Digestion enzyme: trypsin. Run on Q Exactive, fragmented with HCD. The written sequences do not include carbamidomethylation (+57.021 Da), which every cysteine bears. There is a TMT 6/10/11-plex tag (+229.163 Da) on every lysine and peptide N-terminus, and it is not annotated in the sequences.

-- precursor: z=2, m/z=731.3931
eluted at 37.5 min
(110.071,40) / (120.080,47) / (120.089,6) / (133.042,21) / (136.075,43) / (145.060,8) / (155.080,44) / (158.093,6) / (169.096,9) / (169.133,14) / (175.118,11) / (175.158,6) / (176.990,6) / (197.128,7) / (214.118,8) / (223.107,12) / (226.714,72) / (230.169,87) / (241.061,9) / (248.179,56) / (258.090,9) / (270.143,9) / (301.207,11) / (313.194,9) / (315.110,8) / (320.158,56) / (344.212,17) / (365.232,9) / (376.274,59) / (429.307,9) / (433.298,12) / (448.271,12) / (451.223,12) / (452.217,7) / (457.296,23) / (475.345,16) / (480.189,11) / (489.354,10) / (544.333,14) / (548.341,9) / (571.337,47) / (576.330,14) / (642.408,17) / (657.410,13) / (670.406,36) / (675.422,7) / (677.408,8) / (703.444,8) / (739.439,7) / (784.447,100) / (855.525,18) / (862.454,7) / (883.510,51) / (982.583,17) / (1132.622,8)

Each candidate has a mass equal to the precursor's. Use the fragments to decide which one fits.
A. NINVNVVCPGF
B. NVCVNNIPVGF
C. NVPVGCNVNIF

Choice A (NINVNVVCPGF). b and y ions matched in the spectrum: 10 for A, 2 for B and 1 for C.

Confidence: 0.90
Annotation:
m/z 784.447: b5
m/z 230.169: cleaved tag
m/z 320.158: y3
m/z 883.510: b6
m/z 120.080: imm. F
m/z 571.337: b3
m/z 670.406: b4
m/z 457.296: b2
m/z 133.042: imm. C(cam)
m/z 855.525: a6
m/z 982.583: b7
m/z 642.408: a4
m/z 344.212: b1
m/z 223.107: y2
m/z 480.189: y4
m/z 315.110: int(CPG)